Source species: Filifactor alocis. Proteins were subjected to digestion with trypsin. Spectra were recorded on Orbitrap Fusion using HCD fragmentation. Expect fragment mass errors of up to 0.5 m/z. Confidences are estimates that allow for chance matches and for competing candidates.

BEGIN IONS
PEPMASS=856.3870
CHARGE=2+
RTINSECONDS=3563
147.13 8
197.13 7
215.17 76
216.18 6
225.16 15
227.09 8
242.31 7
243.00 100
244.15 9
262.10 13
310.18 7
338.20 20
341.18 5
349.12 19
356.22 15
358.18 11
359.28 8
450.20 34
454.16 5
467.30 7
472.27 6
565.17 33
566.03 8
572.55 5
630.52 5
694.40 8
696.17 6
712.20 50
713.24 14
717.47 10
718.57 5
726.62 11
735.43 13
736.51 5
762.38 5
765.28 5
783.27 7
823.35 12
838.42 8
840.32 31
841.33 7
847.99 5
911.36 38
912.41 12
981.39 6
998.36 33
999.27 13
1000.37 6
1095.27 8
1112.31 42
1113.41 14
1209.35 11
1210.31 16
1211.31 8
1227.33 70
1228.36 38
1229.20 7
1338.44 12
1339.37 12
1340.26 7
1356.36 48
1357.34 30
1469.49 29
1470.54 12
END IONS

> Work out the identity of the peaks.
147.13 -> y1 | 262.10 -> y2 | 349.12 -> y3 | 450.20 -> y4 | 565.17 -> y5 | 712.20 -> y6 | 840.32 -> y7 | 911.36 -> y8 | 998.36 -> y9 | 1112.31 -> y10 | 1227.33 -> y11 | 1356.36 -> y12 | 1469.49 -> y13 | 735.43 -> y13^2 | 243.00 -> b2 | 356.22 -> b3 | 1000.37 -> b9 | 823.35 -> y7-17 | 981.39 -> y9-17 | 1209.35 -> y11-18 | 1210.31 -> y11-17 | 1338.44 -> y12-18 | 225.16 -> b2-18 | 338.20 -> b3-18 | 467.30 -> b4-18 | 696.17 -> b6-18 | 783.27 -> b7-18 | 215.17 -> a2 | 566.03 -> y5 M+1 | 713.24 -> y6 M+1 | 841.33 -> y7 M+1 | 912.41 -> y8 M+1 | 999.27 -> y9 M+1 | 1113.41 -> y10 M+1 | 1211.31 -> y11-17 M+1 | 1228.36 -> y11 M+1 | 1339.37 -> y12-18 M+1 | 1357.34 -> y12 M+1 | 1470.54 -> y13 M+1

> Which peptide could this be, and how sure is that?
ELLEDNSAQFDTSDK (confidence 99%)

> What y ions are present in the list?
y1, y2, y3, y4, y5, y6, y7, y8, y9, y10, y11, y12 and y13.

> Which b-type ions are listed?
b2, b3 and b9.